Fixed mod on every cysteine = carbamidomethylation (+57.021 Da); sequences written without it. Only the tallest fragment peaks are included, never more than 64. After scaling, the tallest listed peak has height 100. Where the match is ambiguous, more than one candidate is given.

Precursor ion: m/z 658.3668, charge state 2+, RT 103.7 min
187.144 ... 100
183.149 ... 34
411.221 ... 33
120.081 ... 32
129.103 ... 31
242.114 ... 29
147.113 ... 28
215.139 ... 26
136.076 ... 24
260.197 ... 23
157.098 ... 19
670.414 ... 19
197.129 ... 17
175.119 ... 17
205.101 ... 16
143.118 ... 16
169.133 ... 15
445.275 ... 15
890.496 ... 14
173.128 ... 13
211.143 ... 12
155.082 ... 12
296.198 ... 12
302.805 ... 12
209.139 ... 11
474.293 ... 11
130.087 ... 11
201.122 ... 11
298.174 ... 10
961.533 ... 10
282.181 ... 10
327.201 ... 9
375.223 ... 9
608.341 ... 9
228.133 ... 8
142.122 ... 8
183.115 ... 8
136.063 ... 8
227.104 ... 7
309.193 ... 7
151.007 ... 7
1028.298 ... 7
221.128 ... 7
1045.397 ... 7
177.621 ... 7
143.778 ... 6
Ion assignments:
y1-H2O+	129.103
y1-NH3+	130.087
imm Y	136.076
y1+	147.113
b3+	242.114
y2+	260.197
int. PLA	282.181
int. PVV	296.198
y6-NH3++	327.201
y3+	375.223
int. PVVD	411.221
y4+	474.293
y6+	670.414
y8+	890.496
y9+	961.533
Call: SGPLAGYPVVDIK (99%)
Mods: none
Elemental formula: C61H98N14O18
Monoisotopic mass: 1314.7184 Da
Share of listed intensity explained: 36%
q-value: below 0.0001
Source protein: Elongation factor G (fusA, B4EYV7)
Position in protein: 562-574
Organism: Proteus mirabilis
Neutral mass: 1314.719 Da
Residues whose order the peaks leave open: S1-P3, G6-Y7, P8-V9

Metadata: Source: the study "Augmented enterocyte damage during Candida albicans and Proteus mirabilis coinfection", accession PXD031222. The study covers Candida albicans and Proteus mirabilis HI4320. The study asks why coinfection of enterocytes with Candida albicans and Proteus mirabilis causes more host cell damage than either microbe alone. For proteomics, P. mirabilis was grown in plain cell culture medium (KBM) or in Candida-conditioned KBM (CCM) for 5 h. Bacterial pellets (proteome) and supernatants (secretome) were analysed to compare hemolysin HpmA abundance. Sample conditions: strain: HI4320; medium: KBM cell culture medium; treatment: none (unconditioned medium); time: 5 h. Digest: trypsin. The instrument in this experiment was Q Exactive HF.